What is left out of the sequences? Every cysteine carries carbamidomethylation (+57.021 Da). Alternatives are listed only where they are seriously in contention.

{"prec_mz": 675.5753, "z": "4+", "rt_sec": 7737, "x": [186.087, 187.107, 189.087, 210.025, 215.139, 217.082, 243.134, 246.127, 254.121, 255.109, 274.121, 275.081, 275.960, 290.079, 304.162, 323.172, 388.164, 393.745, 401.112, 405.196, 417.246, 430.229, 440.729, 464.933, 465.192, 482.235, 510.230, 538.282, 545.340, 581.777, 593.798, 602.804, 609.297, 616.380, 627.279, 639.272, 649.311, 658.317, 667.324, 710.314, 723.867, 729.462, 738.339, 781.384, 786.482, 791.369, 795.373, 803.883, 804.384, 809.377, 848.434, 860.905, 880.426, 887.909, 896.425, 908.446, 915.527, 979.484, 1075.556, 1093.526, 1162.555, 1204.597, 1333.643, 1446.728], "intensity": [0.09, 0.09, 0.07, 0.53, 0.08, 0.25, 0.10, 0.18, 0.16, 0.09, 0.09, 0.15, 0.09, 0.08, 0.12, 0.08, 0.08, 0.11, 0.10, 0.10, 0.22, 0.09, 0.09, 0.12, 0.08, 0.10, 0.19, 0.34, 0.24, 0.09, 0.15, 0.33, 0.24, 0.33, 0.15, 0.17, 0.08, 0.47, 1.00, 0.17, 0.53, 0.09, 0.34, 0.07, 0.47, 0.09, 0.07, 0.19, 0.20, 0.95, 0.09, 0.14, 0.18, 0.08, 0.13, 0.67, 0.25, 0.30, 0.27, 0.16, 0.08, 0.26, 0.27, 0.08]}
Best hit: VADSHVEAVANCIEECEGLAKIER (99%)
Modified residues: only the fixed ones | Formula: C111H183N33O41S2 | Monoisotopic mass: 2698.2691 Da | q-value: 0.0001 | Source protein: Karyopherin alpha 3 (Kap-alpha3, O76522) | Protein positions: 436-459 | Taxon: Drosophila melanogaster | Observed mass: 2698.272 Da | Order taken from the database: V1-H5, E23-R24
Assignments: 304.16 [y2]; 417.25 [y3]; 545.34 [y4]; 616.38 [y5]; 729.46 [y6]; 786.48 [y7]; 393.75 [y7^2+]; 915.53 [y8]; 1075.56 [y9]; 538.28 [y9^2+]; 1204.60 [y10]; 602.80 [y10^2+]; 1333.64 [y11]; 667.32 [y11^2+]; 1446.73 [y12]; 723.87 [y12^2+]; 803.88 [y13^2+]; 860.91 [y14^2+]; 896.43 [y15^2+]; 510.23 [b5]; 609.30 [b6]; 738.34 [b7]; 809.38 [b8]; 405.20 [b8^2+]; 908.45 [b9]; 979.48 [b10]; 1093.53 [b11]; 627.28 [b12^2+]; 593.80 [y10-H2O^2+]; 658.32 [y11-H2O^2+]; 795.37 [y13-NH3^2+]; 887.91 [y15-NH3^2+]; 791.37 [b8-H2O]; 482.24 [a5]; 781.38 [a8]; 186.09 [int(AN)]; 215.14 [int(IE-CO)]; 243.13 [int(IE)]; 246.13 [int(CI-CO)]; 274.12 [int(CI)]; 275.08 [int(NC)]; 290.08 [int(EC)]; 388.16 [int(NCI)]; 804.38 [y13^2+ 13C]

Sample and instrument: The biological material was derived from Drosophila melanogaster. Sample conditions: material: whole adult flies; extract: anti-GFP immunoprecipitate. The digestion used trypsin. The spectra were recorded on Q Exactive.